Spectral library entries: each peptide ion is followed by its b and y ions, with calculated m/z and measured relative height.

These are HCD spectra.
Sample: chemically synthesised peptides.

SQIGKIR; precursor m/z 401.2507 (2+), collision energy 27
175.119 8 y1
216.098 81 b2
288.203 6 y2
293.705 10 y5(2+)
329.182 5 b3
386.203 1 b4
416.298 5 y3
473.319 81 y4
586.404 100 y5

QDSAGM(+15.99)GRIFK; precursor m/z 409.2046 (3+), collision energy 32
147.113 74 y1
204.136 3 y3(2+)
244.093 8 b2
294.181 28 y2
310.698 8 y5(2+)
331.125 5 b3
384.215 11 y6(2+)
402.162 3 b4
412.726 100 y7(2+)
448.245 48 y8(2+)
491.761 18 y9(2+)
540.251 8 b10(2+)
549.274 5 y10(2+)
563.366 3 y4
620.388 51 y5
767.423 5 y6
824.445 24 y7
895.482 2 y8

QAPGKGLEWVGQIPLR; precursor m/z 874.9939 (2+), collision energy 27
175.119 10 y1
385.256 16 y3
683.420 12 y6
775.446 100 y14(2+)
782.488 6 y7
810.965 9 y15(2+)
968.568 6 y8
1097.610 12 y9
1210.694 5 y10
1267.716 22 y11
1364.732 6 b13
1549.885 11 y14

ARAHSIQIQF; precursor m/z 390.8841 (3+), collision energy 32
166.086 66 y1
218.624 9 b4(2+)
262.140 29 b5(2+)
318.682 18 b6(2+)
382.712 100 b7(2+)
436.242 25 b4
439.254 4 b8(2+)
523.274 40 b5
636.358 85 b6
764.416 51 b7

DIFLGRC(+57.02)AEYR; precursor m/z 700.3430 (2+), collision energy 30
229.118 15 b2
338.182 84 y2
376.187 18 b3
456.211 1 y7(2+)
489.271 2 b4
512.753 1 y8(2+)
538.262 2 y4
586.287 6 y9(2+)
642.830 100 y10(2+)
698.293 9 y5
702.393 4 b6
911.415 1 y7
933.461 3 b8
1062.504 71 b9
1225.567 10 b10

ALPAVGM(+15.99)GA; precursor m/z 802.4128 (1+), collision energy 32
147.076 1 y2
185.128 3 b2
282.181 13 b3
294.112 13 y3
351.133 15 y4
353.218 24 b4
450.202 22 y5
452.287 9 b5
509.308 6 b6
521.239 3 y6
618.292 100 y7
656.344 3 b7
713.365 1 b8
731.376 2 y8